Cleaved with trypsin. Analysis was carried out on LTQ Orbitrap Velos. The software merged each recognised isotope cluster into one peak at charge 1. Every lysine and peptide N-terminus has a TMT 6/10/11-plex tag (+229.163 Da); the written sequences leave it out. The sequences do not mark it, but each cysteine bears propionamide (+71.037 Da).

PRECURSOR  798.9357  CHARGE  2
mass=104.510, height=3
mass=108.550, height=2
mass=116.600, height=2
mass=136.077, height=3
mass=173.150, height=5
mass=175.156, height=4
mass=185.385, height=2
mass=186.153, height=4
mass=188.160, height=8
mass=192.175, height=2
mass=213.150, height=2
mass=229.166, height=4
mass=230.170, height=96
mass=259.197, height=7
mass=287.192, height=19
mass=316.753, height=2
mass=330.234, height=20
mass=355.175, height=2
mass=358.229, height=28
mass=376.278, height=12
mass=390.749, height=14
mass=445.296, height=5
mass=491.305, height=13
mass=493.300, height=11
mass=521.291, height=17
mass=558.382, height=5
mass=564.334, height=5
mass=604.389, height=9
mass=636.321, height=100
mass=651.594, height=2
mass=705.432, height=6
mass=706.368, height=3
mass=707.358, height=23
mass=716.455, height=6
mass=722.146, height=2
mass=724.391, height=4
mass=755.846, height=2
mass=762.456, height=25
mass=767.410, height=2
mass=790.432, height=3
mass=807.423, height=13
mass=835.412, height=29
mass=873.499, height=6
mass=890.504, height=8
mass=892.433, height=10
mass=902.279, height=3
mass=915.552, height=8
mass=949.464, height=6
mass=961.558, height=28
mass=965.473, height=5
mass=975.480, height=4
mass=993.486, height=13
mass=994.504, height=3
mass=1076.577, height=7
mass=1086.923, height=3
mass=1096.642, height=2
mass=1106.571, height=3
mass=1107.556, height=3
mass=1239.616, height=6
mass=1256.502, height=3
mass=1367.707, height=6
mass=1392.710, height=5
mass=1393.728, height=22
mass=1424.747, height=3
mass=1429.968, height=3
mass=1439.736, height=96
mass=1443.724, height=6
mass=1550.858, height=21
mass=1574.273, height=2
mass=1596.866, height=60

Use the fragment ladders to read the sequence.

Converting the precursor at m/z 798.9357 (2+) to neutral mass gives 1595.857 Da.

Stepping through the y ions from the C-terminus, beginning from water plus a proton (19.018):
y1 376.278: +357.260 = K(+229.16)
y2 491.305: +115.027 = tentatively D
y3 604.389: +113.084 = L/I
y4 705.432: +101.043 = T
y5 762.456: +57.024 = G
y6 890.504: +128.048 = Q
y7 961.558: +71.054 = A
y8 1076.577: +115.019 = D
From the final y ion to the whole peptide (MH+): 520.29 = possibly Q + Y, after taking off the terminal +229.16

b ladder, read from the N-terminal end, beginning with a proton (1.007):
b1 287.192: +286.185 = G with the terminal +229.16
b2 358.229: +71.037 = A
b3 521.291: +163.062 = Y
b4 636.321: +115.030 = D
b5 707.358: +71.037 = A
b6 835.412: +128.054 = Q
b7 892.433: +57.021 = G
b8 993.486: +101.053 = T
b9 1106.571: +113.085 = L/I
Final b -> MH+ less water: 472.28 = possibly D + K(+229.16)

These singly charged ions give only part of the sequence: GAYDAQGTL<gap 115.027>K. Leu and Ile weigh the same, so both are written L.

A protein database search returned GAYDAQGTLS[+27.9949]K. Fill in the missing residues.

115.027 Da is S[+27.9949], whose residues add up to 115.027.
Calculated mass 1595.856 Da; observed 1595.857 Da.

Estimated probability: 90%
Annotated peaks:
mz,ion
136.08,Y immonium
230.17,intact tag
259.20,a_1
287.19,b_1
330.23,a_2
358.23,b_2
376.28,y_1
491.31,y_2
493.30,a_3
521.29,b_3
604.39,y_3
636.32,b_4
705.43,y_4
707.36,b_5
762.46,y_5
790.43,parent-NH3^2
807.42,a_6
835.41,b_6
873.50,y_6-NH3
890.50,y_6
892.43,b_7
961.56,y_7
975.48,b_8-H2O
993.49,b_8
1076.58,y_8
1106.57,b_9
1596.87,parent